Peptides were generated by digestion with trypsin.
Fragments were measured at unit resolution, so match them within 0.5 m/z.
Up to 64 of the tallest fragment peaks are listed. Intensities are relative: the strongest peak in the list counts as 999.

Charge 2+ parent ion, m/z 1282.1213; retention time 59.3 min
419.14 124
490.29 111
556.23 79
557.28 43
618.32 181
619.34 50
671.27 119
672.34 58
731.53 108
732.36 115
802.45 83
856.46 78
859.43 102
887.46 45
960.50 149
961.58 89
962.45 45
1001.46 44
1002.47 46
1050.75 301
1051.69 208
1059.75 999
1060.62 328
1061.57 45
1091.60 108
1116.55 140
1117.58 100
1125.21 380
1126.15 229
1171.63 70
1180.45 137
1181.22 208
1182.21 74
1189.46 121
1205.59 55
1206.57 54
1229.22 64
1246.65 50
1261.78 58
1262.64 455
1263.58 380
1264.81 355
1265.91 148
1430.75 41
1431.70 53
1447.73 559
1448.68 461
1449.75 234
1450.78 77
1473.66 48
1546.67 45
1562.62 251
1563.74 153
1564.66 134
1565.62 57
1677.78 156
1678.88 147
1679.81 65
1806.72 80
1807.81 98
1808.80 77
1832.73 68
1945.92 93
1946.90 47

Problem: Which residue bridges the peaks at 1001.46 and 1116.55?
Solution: Between the peaks lies a gap of 115.09, matching aspartate (D), for which the residue mass is 115.03.

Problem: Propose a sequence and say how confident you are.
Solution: SVQMPTLEDDGKGNMTQIQAPFR
Est. probability: 0.99

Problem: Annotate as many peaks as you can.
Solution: y3 (419.14); y4 (490.29); y5 (618.32); y6 (731.53); y7 (859.43); y8 (960.50); y9 (1091.60); y10 (1205.59); y11 (1262.64); y13 (1447.73); y14 (1562.62); y15 (1677.78); y16 (1806.72); y19²⁺ (1059.75); y20²⁺ (1125.21); y21²⁺ (1189.46); b9 (1001.46); b10 (1116.55); b15²⁺ (802.45); b17 (1832.73); b18 (1945.92); y13-NH3 (1430.75); y19-H2O²⁺ (1050.75); y5 isotope (619.34); y8 isotope (961.58); b10 isotope (1117.58); y11 isotope (1263.58); y13 isotope (1448.68); y14 isotope (1563.74); y15 isotope (1678.88); y16 isotope (1807.81); b18 isotope (1946.90)

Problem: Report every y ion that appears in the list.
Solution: y3, y4, y5, y6, y7, y8, y9, y10, y11, y13, y14, y15, y16, y19, y20 and y21.

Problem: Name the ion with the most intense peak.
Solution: The ion at m/z 1059.75 is y19²⁺, corresponding to the last 19 residues (PTLEDDGKGNMTQIQAPFR), charge 2+.

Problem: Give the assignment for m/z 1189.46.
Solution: m/z 1189.46: y21²⁺, the last 21 residues (QMPTLEDDGKGNMTQIQAPFR), charge 2+.

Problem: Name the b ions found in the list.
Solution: b9, b10, b15, b17 and b18.